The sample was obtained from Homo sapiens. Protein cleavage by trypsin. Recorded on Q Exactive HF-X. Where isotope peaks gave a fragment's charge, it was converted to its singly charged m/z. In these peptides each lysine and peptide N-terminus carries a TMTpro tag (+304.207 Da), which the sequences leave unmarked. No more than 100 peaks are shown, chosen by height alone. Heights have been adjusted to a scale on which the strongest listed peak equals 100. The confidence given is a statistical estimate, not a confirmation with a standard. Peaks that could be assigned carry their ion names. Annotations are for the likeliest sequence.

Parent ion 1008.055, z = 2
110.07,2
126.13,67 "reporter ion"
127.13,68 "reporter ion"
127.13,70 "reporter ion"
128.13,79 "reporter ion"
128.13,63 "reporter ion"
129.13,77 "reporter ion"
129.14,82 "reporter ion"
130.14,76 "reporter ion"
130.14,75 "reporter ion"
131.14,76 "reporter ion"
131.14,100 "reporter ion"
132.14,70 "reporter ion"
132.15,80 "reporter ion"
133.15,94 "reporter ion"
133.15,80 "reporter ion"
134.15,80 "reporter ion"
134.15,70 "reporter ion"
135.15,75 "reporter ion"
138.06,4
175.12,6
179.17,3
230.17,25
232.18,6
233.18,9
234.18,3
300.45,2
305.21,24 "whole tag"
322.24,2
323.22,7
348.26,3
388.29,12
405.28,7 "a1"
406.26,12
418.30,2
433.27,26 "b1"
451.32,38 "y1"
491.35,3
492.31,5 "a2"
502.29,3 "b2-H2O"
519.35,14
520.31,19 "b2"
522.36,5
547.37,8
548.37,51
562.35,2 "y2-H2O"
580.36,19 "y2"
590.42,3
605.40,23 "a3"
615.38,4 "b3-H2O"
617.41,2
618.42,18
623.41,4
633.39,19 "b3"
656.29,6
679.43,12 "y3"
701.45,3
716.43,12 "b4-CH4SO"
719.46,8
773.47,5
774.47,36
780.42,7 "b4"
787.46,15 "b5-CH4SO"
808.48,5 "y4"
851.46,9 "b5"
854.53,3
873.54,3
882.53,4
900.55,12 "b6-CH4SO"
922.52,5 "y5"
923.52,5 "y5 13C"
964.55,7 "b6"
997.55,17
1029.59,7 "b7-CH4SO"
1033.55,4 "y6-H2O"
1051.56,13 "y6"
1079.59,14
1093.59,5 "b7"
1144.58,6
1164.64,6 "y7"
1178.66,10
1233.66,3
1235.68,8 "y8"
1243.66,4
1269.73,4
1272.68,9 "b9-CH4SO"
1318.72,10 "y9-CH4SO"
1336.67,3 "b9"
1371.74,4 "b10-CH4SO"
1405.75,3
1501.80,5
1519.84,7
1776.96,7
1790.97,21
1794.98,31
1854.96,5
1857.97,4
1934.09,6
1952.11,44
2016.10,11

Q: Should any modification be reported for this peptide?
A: Yes. To report: oxidation on M4 and deamidation on Q7.

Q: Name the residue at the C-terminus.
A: Lysine (K).

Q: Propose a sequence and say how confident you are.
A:
#1 QSIM[Oxidation]AIQ[Deamidated]NEVEK (prob. 99%)

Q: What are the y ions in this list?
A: y1, y2, y3, y4, y5, y6, y7 and y8.

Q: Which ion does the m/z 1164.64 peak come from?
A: m/z: 1164.64 | Ion: y7 | Description: the last 7 residues (IQNEVEK), charge 1+

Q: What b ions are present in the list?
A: b1, b2, b3, b4, b5, b6, b7 and b9.

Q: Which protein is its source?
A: Alpha-actinin-2 (ACTN2, P35609), residues 573 to 584.